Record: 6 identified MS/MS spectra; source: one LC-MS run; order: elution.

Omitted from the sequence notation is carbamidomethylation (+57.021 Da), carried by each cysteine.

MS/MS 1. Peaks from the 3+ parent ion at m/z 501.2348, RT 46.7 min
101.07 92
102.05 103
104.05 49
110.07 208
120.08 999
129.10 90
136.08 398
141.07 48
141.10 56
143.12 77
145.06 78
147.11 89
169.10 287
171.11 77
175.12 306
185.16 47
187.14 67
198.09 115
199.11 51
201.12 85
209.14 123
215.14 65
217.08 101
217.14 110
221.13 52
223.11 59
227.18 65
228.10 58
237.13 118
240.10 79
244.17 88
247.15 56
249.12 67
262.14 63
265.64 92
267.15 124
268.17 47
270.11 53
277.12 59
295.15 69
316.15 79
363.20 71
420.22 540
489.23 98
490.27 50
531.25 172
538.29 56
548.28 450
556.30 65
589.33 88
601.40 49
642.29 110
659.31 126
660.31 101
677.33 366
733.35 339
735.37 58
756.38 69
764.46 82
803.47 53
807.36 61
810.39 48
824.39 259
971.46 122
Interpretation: GSASEVFFEQGSTR
Confidence in the match: high
Ion assignments: immonium Q 101.07; immonium E 102.05; immonium F 120.08; b2 145.06; y1 175.12; b3-H2O 198.09; internal SE 217.08; internal VF 247.15; internal FE-CO 249.12; y5-H2O++ 265.64; internal FF-CO 267.15; internal FE 277.12; internal FF 295.15; internal SEV 316.15; y3 363.20; y4 420.22; y5-NH3 531.25; y5 548.28; y6-H2O 659.31; b7-H2O 660.31; y6 677.33; y7 824.39; y8 971.46

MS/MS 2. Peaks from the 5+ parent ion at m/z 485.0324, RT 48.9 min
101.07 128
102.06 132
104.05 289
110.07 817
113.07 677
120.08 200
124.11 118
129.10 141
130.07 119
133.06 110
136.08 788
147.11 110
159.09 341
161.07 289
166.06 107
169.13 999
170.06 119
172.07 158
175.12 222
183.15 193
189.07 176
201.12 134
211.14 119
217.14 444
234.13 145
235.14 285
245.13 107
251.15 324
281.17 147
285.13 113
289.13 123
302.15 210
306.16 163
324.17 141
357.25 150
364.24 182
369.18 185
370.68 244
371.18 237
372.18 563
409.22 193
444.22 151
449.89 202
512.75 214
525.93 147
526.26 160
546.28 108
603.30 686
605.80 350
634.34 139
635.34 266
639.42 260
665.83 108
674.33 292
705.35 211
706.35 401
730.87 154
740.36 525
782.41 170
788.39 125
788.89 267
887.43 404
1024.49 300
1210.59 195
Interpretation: LMGMGNEIDLHSVHFHGHSFR
Confidence in the match: high
Ion assignments: immonium E 102.06; immonium M 104.05; immonium H 110.07; immonium F 120.08; internal MG-CO 161.07; internal GN 172.07; y1 175.12; internal MG 189.07; a2 217.14; b2 245.13; internal LH 251.15; internal HF 285.13; b3 302.15; internal HSV 324.17; y6++ 370.68; y3 409.22; y7++ 444.22; y11+++ 449.89; y8++ 512.75; y13+++ 525.93; y13+++ isotope 526.26; y4 546.28; y5 603.30; y10++ 605.80; y11++ 674.33; y12++ 730.87; y6 740.36; y13++ 788.39; y7 887.43; y8 1024.49; y10 1210.59

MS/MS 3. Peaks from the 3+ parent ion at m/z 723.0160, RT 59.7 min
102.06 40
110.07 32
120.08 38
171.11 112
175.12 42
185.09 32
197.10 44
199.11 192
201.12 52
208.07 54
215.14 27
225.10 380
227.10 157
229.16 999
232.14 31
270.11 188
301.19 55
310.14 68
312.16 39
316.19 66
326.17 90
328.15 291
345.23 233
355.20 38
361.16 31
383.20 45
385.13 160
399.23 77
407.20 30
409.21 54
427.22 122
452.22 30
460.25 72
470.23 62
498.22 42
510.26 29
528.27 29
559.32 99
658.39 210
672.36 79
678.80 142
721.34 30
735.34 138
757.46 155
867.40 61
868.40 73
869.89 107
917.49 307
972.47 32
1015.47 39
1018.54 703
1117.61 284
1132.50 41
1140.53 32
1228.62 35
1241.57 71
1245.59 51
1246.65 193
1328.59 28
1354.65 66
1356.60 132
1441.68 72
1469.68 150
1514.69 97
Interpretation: SHCLTEVERDELPGDLSPL
Confidence in the match: fairly high
Ion assignments: immonium E 102.06; immonium H 110.07; a2 197.10; b2 225.10; y2 229.16; internal PGD 270.11; y3 316.19; internal LPGD 383.20; b3 385.13; internal PGDLS 470.23; b4 498.22; b11++ 678.80; b12++ 735.34; b15++ 869.89; a11 1328.59; b11 1356.60; a12 1441.68; b12 1469.68

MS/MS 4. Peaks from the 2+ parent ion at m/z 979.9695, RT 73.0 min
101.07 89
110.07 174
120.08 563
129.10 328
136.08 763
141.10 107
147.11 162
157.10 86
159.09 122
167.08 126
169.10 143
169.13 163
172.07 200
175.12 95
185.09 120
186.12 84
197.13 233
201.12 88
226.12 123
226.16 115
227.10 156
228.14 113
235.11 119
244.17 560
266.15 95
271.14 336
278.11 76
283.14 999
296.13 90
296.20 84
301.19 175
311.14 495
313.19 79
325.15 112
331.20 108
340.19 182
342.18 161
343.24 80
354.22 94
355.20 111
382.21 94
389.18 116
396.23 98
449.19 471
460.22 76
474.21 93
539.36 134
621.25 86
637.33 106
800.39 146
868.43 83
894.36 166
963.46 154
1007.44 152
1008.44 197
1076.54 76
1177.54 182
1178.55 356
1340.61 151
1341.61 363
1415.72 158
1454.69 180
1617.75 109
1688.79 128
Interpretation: NGVAYLYGIISWGDGCGR isolated at M+1
Confidence in the match: high
Ion assignments: immonium Y 136.08; immonium W 159.09; b2 172.07; y1 175.12; internal GVA 228.14; b3 271.14; b4-NH3 325.15; b4 342.18; y4 449.19; y6 621.25; y8 894.36; y9 1007.44; y9 isotope 1008.44; y11 1177.54; y11 isotope 1178.55; y12 1340.61; y12 isotope 1341.61

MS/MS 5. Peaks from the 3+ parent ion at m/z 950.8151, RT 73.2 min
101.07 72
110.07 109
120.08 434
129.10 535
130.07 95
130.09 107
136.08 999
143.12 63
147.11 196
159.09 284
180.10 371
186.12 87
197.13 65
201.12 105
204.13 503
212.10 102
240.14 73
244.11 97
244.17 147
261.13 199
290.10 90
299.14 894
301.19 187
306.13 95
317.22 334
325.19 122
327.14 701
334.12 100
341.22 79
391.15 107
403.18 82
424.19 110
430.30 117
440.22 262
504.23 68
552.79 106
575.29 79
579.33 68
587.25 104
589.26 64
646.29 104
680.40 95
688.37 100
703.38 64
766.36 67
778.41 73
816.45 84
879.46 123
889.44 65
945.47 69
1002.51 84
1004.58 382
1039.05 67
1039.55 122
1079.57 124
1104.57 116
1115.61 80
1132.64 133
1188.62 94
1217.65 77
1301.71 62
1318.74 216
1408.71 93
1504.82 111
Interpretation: YYLM[Oxidation]WGISSDLWGEKPNISYIIGK isolated at M+1
Confidence in the match: high
Ion assignments: y1-H2O 129.10; y1-NH3 130.09; immonium Y 136.08; y1 147.11; immonium W 159.09; y2-H2O 186.12; internal IS 201.12; y2 204.13; internal PN 212.10; internal WG 244.11; internal LM[Oxidation] 261.13; internal SSD 290.10; a2 299.14; internal M[Oxidation]W-CO 306.13; y3 317.22; internal PNI 325.19; b2 327.14; internal M[Oxidation]W 334.12; internal M[Oxidation]WG 391.15; internal ISSD 403.18; internal YLM[Oxidation] 424.19; y4 430.30; b3 440.22; internal LM[Oxidation]WG 504.23; internal PNISY 575.29; b4 587.25; y6 680.40; internal PNISYI 688.37; b6-CH4SO 766.36; y9 1004.58; y19++ 1039.05; y19++ isotope 1039.55; y12-NH3 1301.71; y12 1318.74; y13 1504.82

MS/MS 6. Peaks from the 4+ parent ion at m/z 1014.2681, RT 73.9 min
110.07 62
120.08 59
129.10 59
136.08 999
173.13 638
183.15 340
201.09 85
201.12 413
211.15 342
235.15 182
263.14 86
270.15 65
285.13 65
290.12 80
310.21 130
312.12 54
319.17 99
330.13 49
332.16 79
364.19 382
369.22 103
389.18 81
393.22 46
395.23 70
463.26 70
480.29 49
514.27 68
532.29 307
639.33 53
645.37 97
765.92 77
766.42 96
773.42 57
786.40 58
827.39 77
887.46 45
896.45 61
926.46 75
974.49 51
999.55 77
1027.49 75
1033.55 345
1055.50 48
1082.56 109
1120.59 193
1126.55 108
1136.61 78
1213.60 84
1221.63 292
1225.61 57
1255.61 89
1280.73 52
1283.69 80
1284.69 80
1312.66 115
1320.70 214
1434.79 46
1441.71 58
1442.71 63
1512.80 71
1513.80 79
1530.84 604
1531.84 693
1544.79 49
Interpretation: SLYVSVTVVLHSGSDMVEAEYSGIPIVTSPYQIHFTK
Confidence in the match: fairly high
Ion assignments: immonium H 110.07; immonium F 120.08; y1-H2O 129.10; immonium Y 136.08; a2 173.13; internal IP-CO 183.15; internal EA 201.09; b2 201.12; internal IP 211.15; internal YV-CO 235.15; internal YV 263.14; internal HF 285.13; internal PIV 310.21; internal EAE-H2O 312.12; internal EAE 330.13; b3 364.19; internal PYQ 389.18; y3 395.23; b4 463.26; y4 532.29; internal PYQIH 639.33; y5 645.37; y13++ 765.92; y13++ isotope 766.42; internal PYQIHF 786.40; y8 1033.55; y9 1120.59; y10 1221.63; y11 1320.70; y13-NH3 1513.80; y13 1530.84; y13 isotope 1531.84; b15 1544.79

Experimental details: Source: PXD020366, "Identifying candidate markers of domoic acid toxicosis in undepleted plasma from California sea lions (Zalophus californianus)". Sample from Zalophus californianus. Re-analysis of undepleted plasma from California sea lions with or without chronic domoic acid toxicosis, to find candidate protein markers of the disease. 31 plasma samples (14 with toxicosis, 17 without) were analysed in randomized order by label-free shotgun proteomics, with a pooled sample as technical replicate. Experimental condition: material: plasma, undepleted. Proteolytic enzyme: trypsin. Measurements were performed with Orbitrap Fusion Lumos as the instrument.